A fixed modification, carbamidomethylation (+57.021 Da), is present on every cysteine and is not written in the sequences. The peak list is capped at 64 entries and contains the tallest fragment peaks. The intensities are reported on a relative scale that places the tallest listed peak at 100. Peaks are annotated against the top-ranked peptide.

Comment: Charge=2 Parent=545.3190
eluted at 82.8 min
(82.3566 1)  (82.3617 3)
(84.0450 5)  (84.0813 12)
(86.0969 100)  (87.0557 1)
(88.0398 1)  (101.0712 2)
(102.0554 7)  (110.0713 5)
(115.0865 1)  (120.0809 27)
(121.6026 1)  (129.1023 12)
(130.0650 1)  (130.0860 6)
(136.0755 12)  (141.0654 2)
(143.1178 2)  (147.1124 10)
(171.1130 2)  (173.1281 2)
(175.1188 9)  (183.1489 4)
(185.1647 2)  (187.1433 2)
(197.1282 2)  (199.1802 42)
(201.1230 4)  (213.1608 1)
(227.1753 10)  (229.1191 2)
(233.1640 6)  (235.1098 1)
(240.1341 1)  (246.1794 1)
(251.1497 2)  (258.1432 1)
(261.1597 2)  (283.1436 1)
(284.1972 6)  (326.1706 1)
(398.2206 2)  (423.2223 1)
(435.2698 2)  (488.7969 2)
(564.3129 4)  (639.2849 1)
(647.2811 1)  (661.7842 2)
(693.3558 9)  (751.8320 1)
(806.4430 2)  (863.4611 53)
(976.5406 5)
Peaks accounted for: [(175.1188, "y1"), (435.2698, "y3"), (564.3129, "y4"), (693.3558, "y5"), (806.4430, "y6"), (863.4611, "y7"), (976.5406, "y8"), (227.1753, "b2"), (284.1972, "b3"), (199.1802, "a2"), (143.1178, "IG-CO internal"), (171.1130, "IG internal"), (233.1640, "IF-CO internal"), (261.1597, "IF internal"), (84.0450, "Imm-E-H2O"), (86.0969, "Imm-L/I"), (102.0554, "Imm-E"), (120.0809, "Imm-F")]
Suggested sequence: IIGLEEIFR
Conf.: 0.99
Other candidates: none close
Modified residues: none; Elemental formula: C51H84N12O14; Calculated monoisotopic mass: 1088.6230 Da; Mass error: +0.4 ppm; Share of listed intensity explained: 73%; Cleavages seen: 7 of 8; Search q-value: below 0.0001; Precursor neutral mass: 1088.623 Da; Order not shown by the fragments: I7-F8

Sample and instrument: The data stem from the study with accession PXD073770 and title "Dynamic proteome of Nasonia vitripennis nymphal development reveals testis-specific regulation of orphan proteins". Species: Nasonia vitripennis. The peptides come from proteins digested with trypsin. The peptides were measured on Q Exactive HF.